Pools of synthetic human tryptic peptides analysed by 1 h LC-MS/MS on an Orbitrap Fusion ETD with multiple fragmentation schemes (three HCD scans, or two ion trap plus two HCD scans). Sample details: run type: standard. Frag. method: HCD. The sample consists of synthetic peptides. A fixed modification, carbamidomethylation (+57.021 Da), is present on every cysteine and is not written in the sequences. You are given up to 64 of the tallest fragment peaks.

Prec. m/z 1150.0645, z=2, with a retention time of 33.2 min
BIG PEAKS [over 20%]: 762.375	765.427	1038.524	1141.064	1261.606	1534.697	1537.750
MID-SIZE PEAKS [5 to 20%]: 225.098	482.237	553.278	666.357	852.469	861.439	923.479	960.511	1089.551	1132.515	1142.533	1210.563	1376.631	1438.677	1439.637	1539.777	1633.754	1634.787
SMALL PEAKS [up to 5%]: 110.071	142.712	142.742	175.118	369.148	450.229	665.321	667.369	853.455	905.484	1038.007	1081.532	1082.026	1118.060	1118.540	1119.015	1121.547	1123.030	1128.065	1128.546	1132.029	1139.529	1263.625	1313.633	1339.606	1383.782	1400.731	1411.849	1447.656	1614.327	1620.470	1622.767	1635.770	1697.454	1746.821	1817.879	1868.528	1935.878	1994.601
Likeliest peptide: HSGSLALVSADGDEVVPSQSTSR
Confidence in the match: almost certain
Next best: -
PTMs: none
Calculated monoisotopic mass: 2298.1088 Da
Precursor error: +2.5 ppm
Cleavages seen: 17 of 22
Observed mass: 2298.114 Da
Stretches of unproven order: G3-S4, G12-D13, S18-Q19, S20-S22
Explained peaks:
- Imm-H, 110.07
- y1+, 175.12
- b2+, 225.10
- b4+, 369.15
- y4+, 450.23
- b5+, 482.24
- b6+, 553.28
- y6+, 665.32
- b7+, 666.36
- y7+, 762.38
- b8+, 765.43
- b9+, 852.47
- y8+, 861.44
- b10-H2O+, 905.48
- b10+, 923.48
- y9+, 960.51
- y21++, 1038.01
- b11+, 1038.52
- y22++, 1081.53
- y22++ 13C, 1082.03
- y10+, 1089.55
- precursor-H2O++, 1141.06
- b13+, 1210.56
- y12+, 1261.61
- b14+, 1339.61
- y13+, 1376.63
- b15+, 1438.68
- y14+, 1447.66
- y15+, 1534.70
- b16+, 1537.75
- y16+, 1633.75
- b17+, 1634.79
- y17+, 1746.82
- y18+, 1817.88